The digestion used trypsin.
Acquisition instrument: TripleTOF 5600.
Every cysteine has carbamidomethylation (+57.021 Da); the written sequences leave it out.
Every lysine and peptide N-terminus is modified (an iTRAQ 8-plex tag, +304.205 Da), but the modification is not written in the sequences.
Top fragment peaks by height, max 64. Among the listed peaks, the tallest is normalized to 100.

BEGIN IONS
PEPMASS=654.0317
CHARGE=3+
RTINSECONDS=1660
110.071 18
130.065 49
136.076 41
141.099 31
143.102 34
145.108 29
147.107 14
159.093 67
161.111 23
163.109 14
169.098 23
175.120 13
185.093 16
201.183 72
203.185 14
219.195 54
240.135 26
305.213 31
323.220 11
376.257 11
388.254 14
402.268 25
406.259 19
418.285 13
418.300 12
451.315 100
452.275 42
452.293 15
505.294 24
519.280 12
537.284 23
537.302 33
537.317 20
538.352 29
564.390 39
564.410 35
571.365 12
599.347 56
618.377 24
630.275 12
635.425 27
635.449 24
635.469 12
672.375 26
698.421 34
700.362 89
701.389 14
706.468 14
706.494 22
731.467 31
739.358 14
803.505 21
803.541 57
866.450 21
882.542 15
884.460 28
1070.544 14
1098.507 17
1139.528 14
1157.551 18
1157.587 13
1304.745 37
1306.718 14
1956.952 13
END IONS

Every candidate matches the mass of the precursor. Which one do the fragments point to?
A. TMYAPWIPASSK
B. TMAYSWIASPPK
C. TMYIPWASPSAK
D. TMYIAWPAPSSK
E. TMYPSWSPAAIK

TMYPSWSPAAIK, option E.

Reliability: confident
Annotation: 136.076: Imm-Y | 159.093: Imm-W | 240.135: PAA internal | 305.213: tag ion | 402.268: y5^2 | 406.259: b1 | 451.315: y1 | 519.280: b2-H2O | 537.302: b2 | 564.410: y2 | 635.449: y3 | 672.375: a3 | 700.362: b3 | 706.468: y4 | 803.541: y5 | 866.450: b5-H2O | 884.460: b5 | 1070.544: b6 | 1139.528: b7-H2O | 1157.551: b7